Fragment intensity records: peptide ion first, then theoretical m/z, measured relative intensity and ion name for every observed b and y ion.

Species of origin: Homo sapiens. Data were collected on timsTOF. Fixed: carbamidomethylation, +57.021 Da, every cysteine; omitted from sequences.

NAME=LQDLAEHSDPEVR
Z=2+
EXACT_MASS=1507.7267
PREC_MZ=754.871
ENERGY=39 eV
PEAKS
470.261 : 999 "b4+"
500.283 : 205 "y4+"
615.310 : 709 "y5+"
702.342 : 401 "y6+"
839.401 : 546 "y7+"
968.443 : 495 "y8+"
1009.458 : 333 "b9+"
1039.480 : 85 "y9+"
1152.564 : 333 "y10+"
END

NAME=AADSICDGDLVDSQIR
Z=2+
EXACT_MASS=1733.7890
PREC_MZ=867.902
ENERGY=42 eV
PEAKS
345.140 : 999 "b4+"
416.262 : 311 "y3+"
458.225 : 474 "b5+"
503.294 : 733 "y4+"
618.255 : 355 "b6+"
618.321 : 777 "y5+"
717.389 : 659 "y6+"
733.282 : 688 "b7+"
830.473 : 496 "y7+"
905.331 : 503 "b9+"
945.500 : 348 "y8+"
1002.521 : 370 "y9+"
1018.415 : 444 "b10+"
1117.548 : 274 "y10+"
1277.579 : 459 "y11+"
END

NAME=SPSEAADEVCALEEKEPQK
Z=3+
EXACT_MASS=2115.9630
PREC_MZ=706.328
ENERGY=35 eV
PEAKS
185.092 : 581 "b2+"
272.124 : 398 "b3+"
401.167 : 612 "b4+"
444.227 : 153 "y7++"
472.204 : 428 "b5+"
501.267 : 336 "y4+"
543.241 : 601 "b6+"
616.303 : 755 "y10++"
629.362 : 428 "y5+"
658.268 : 418 "b7+"
730.359 : 775 "y12++"
758.404 : 561 "y6+"
787.310 : 958 "b8+"
787.872 : 999 "y13++"
823.391 : 765 "y14++"
858.909 : 112 "y15++"
887.447 : 765 "y7+"
966.946 : 591 "y17++"
1000.531 : 815 "y8+"
1071.568 : 601 "y9+"
1117.447 : 214 "b11+"
END

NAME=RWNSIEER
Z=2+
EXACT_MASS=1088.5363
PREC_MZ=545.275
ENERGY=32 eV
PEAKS
304.162 : 779 "y2+"
457.231 : 732 "b3+"
544.263 : 999 "b4+"
633.320 : 732 "y5+"
747.363 : 511 "y6+"
786.389 : 709 "b6+"
915.432 : 883 "b7+"
933.442 : 651 "y7+"
END

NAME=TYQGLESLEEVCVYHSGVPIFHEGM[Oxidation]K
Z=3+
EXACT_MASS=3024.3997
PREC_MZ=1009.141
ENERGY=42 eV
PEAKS
265.118 : 653 "b2+"
351.170 : 999 "y3+"
393.177 : 603 "b3+"
450.198 : 772 "b4+"
480.212 : 623 "y4+"
563.282 : 702 "b5+"
617.271 : 455 "y5+"
692.325 : 307 "b6+"
764.340 : 524 "y6+"
779.357 : 514 "b7+"
877.424 : 435 "y7+"
892.441 : 702 "b8+"
974.476 : 237 "y8+"
1002.969 : 682 "y17++"
1021.484 : 188 "b9+"
1026.473 : 781 "b18++"
1067.490 : 761 "y18++"
1167.548 : 267 "y20++"
1232.070 : 742 "y21++"
1288.612 : 564 "y22++"
1317.122 : 673 "y23++"
1354.657 : 218 "y12+"
END

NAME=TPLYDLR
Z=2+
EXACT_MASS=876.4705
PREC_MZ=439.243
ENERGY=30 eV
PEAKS
288.203 : 474 "y2+"
403.230 : 500 "y3+"
566.293 : 651 "y4+"
679.377 : 999 "y5+"
776.430 : 468 "y6+"
END

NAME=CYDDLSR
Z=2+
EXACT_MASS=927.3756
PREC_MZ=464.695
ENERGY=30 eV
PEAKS
375.235 : 871 "y3+"
490.262 : 541 "y4+"
554.155 : 458 "b4+"
605.289 : 999 "y5+"
768.352 : 469 "y6+"
END

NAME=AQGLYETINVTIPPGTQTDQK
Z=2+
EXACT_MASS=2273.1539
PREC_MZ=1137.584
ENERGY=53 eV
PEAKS
370.208 : 576 "b4+"
619.305 : 999 "y5+"
662.314 : 720 "b6+"
777.374 : 459 "y7+"
876.446 : 657 "b8+"
971.479 : 927 "y9+"
990.489 : 621 "b9+"
1084.563 : 477 "y10+"
1089.557 : 702 "b10+"
1185.611 : 450 "y11+"
1190.605 : 486 "b11+"
END

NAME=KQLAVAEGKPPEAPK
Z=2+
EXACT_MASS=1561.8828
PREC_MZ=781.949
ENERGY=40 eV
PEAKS
315.203 : 999 "y3+"
370.245 : 795 "b3+"
541.298 : 806 "y5+"
611.388 : 734 "b6+"
638.351 : 831 "y6+"
823.467 : 975 "y8+"
925.547 : 782 "b9+"
1023.547 : 265 "y10+"
1306.737 : 217 "y13+"
1319.732 : 385 "b13+"
END